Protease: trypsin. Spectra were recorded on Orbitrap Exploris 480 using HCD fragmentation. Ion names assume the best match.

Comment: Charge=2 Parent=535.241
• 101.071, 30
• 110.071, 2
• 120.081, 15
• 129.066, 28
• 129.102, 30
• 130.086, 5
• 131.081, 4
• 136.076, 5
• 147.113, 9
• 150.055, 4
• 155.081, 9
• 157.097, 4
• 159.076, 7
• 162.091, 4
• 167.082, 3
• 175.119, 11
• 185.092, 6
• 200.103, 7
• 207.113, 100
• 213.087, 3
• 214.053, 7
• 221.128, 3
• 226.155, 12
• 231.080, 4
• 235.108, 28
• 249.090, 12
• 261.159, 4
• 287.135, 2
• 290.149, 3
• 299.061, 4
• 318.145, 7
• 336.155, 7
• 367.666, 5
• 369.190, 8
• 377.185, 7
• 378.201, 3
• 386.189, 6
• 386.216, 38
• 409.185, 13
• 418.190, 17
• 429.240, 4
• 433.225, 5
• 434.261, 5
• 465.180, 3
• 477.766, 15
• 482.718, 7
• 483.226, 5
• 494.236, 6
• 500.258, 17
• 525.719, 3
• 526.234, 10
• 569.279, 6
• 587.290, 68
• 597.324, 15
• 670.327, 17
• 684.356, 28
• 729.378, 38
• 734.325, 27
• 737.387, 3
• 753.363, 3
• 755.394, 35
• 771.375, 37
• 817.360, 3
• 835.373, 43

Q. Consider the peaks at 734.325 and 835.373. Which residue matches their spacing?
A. Measured gap 101.048 versus residue mass 101.048: a match to threonine (T).

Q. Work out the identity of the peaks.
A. immonium F = 120.08, y1 = 175.12, a2 = 207.11, internal TM[Oxidation]-H2O = 231.08, b2 = 235.11, internal TM[Oxidation] = 249.09, b3-H2O = 318.15, b3 = 336.16, y6++ = 367.67, y3-NH3 = 369.19, y7-CH4SO++ = 386.19, y3 = 386.22, y7-H2O++ = 409.19, y7++ = 418.19, b4-H2O = 465.18, y8-H2O++ = 482.72, y4 = 500.26, p-H2O++ = 526.23, y5-H2O = 569.28, y5 = 587.29, y6-CH4SO = 670.33, y6 = 734.33, y7-CH4SO = 771.38, y7-H2O = 817.36, y7 = 835.37

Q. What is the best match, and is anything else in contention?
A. SFTM[Oxidation]SNPNR (confident)

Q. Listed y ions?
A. y1, y3, y4, y5, y6 and y7.